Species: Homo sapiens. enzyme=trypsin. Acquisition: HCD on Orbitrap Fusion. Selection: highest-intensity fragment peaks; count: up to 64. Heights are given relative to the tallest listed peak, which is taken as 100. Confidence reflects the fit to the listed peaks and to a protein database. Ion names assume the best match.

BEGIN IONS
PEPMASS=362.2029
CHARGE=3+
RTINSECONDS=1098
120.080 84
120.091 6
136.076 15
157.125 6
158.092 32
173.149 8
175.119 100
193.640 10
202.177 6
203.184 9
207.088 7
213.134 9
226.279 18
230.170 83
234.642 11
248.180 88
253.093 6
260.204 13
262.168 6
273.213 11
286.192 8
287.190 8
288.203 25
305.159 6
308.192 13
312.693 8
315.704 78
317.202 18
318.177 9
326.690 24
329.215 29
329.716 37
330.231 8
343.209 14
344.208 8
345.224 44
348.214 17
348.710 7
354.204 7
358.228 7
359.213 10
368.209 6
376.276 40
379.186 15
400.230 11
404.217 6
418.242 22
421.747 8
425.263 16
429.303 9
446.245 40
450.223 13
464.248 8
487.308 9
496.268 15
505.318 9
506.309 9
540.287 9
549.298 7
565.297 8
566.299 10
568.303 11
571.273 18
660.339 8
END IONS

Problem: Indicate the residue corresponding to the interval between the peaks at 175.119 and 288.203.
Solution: With a residue mass of 113.084, leucine or isoleucine (L/I) matches the gap of 113.084.

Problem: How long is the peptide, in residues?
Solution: It contains 7 residues.

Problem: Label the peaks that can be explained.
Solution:
y1 +R	175.119
y2 +L	288.203
y3 +H	425.263
y3^2+	213.134
y4 +D	540.287
b1 +(+229.16)-S	317.202
b2 +E	446.245
b4 +VD	660.339
y1-NH3	158.092
intact tag	230.170

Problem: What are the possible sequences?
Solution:
1. (+229.16)-SEVDHLR (very strong)

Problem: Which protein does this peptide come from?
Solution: Citron Rho-interacting kinase (CIT, O14578), residues 989 to 995.

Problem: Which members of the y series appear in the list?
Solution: y1, y2, y3 and y4.

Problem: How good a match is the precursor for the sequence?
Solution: The theoretical value, m/z 362.2031, yields a relative error of -0.6 ppm.